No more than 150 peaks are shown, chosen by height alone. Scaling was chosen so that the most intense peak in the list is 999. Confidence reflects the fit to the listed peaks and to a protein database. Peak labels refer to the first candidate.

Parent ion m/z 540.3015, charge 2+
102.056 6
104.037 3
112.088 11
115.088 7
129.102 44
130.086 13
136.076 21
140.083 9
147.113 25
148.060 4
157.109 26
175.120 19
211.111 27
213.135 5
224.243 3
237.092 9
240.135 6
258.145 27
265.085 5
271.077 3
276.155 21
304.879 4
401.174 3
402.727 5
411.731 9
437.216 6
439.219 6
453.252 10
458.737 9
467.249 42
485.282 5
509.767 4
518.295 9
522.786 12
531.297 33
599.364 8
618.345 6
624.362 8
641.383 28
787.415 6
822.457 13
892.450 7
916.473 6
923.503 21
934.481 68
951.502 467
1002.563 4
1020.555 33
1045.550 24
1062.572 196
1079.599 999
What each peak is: {"1079.599": "precursor", "129.102": "y1-H2O", "467.249": "b7^2", "531.297": "precursor-H2O^2", "641.383": "b5", "258.145": "y2-H2O", "147.113": "y1", "136.076": "imm(Y)", "276.155": "y2", "923.503": "y7", "130.086": "y1-NH3", "822.457": "y6", "112.088": "imm(R-NH3)", "453.252": "y7-H2O^2", "458.737": "b7-NH3^2", "411.731": "y6^2", "624.362": "b5-NH3", "916.473": "b7-NH3", "439.219": "y3", "102.056": "imm(E)", "787.415": "b6-NH3", "402.727": "b6^2", "485.282": "b4"}
Proposed peptides:
* RTLNRYEK (probable)
Modifications: none
Molecular formula: C46H78N16O14
Error: +0.1 ppm
Matched intensity: 58%
Protein: Protein translocase subunit SecA (secA, P28366)
Protein positions: 14-21
Taxon: Bacillus subtilis

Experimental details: Taxon: Bacillus subtilis subsp. subtilis str. 168. Experimental condition: strain: 168. The protease here was trypsin. Instrument: Q Exactive.